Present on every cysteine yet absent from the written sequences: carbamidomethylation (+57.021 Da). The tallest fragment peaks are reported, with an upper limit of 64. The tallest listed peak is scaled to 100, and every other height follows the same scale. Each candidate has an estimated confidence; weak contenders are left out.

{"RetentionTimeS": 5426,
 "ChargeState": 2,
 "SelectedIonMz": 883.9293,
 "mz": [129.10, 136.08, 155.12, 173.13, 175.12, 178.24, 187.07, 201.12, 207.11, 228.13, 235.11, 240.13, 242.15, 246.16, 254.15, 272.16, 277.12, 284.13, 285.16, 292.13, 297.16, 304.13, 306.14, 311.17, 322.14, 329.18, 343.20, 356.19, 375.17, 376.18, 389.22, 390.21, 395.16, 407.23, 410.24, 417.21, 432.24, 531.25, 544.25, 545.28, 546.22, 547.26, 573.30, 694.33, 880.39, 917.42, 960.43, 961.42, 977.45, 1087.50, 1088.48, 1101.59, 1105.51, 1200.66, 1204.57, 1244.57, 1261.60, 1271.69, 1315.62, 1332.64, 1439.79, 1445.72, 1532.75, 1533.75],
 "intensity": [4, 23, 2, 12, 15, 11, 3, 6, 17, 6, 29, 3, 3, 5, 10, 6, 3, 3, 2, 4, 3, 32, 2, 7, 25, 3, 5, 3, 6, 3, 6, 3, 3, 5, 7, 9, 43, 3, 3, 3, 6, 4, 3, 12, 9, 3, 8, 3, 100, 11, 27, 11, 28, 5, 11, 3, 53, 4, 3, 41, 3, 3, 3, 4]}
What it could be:
1. YASIAGVQPGEFDWAR (99%)
Mods: none
Theoretical neutral mass: 1765.8424 Da
Precursor error: +0.9 ppm
Share of listed intensity explained: 83%
Bond coverage: 13 of 15
Order not fixed by the main ion series: Y1-A2, G10-E11
Fragment annotation: y8 977.45; y11 1261.60; y3 432.24; y12 1332.64; b3-H2O 304.13; b2 235.11; y9 1105.51; y9-NH3 1088.48; b3 322.14; imm(Y) 136.08; a2 207.11; y1 175.12; y5 694.33; int SI-CO 173.13; y10 1204.57; y9-H2O 1087.50; int ASI-H2O 254.15; y7 880.39; b4-H2O 417.21; int ASI 272.16; int VQ 228.13; int SI 201.12; y2 246.16; int ASIA 343.20; y4 547.26; y14 isotope 1533.75; int GE 187.07; int PGE 284.13; b6-H2O 545.28; y9-H2O(2+) 544.25; int AGVQ 356.19; y14 1532.75; int IAG 242.15; y13 1445.72; int SIAG 329.18; y12-NH3 1315.62; int EF 277.12; y11-NH3 1244.57; int GVQ 285.16

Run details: In terms of species, the sample is from Moorella thermoacetica ATCC 39073. Sample conditions: strain: ATCC 39073. The protease here was trypsin. How were the spectra acquired? On Orbitrap Fusion Lumos, using HCD.